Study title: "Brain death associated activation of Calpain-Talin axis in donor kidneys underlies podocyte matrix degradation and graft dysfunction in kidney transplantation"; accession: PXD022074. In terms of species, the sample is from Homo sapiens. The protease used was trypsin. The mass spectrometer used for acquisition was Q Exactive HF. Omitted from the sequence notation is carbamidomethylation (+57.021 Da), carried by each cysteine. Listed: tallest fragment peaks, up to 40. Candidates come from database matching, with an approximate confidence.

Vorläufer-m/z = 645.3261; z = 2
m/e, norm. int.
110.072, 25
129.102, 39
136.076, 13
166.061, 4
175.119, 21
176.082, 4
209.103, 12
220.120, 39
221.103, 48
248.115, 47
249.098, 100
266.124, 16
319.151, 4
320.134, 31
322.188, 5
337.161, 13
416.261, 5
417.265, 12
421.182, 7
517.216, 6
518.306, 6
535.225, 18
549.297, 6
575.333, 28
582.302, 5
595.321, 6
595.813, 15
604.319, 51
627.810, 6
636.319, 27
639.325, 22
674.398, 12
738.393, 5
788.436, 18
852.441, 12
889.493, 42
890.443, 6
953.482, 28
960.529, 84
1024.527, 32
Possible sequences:
1. QHATNVGIM[Oxidation]FR: 99%
Modified residues: oxidation on M9; Theoretical neutral mass: 1288.6346 Da; Error: +2.3 ppm; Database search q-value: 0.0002; Protein match: Fumarylacetoacetase (FAH, P16930); Taxon: Homo sapiens; Neutral mass: 1288.638 Da; Order taken from the database: Q1-H2, I8-M9
Interpreted peaks: {"b2-NH3": 249.098, "y9-CH4SO": 960.529, "b2-H2O": 248.115, "y8-CH4SO": 889.493, "y9": 1024.527, "b3-NH3": 320.134, "y5-CH4SO": 575.333, "y8": 953.482, "prec-H2O++": 636.319, "immonium H": 110.072, "y5": 639.325, "y1": 175.119, "b5-NH3": 535.225, "y7-CH4SO": 788.436, "b2": 266.124, "b3": 337.161, "y7": 852.441, "HA internal": 209.103, "y6-CH4SO": 674.398, "b4-NH3": 421.182, "y4-CH4SO": 518.306, "y4": 582.302, "y2": 322.188, "y6": 738.393, "b3-H2O": 319.151}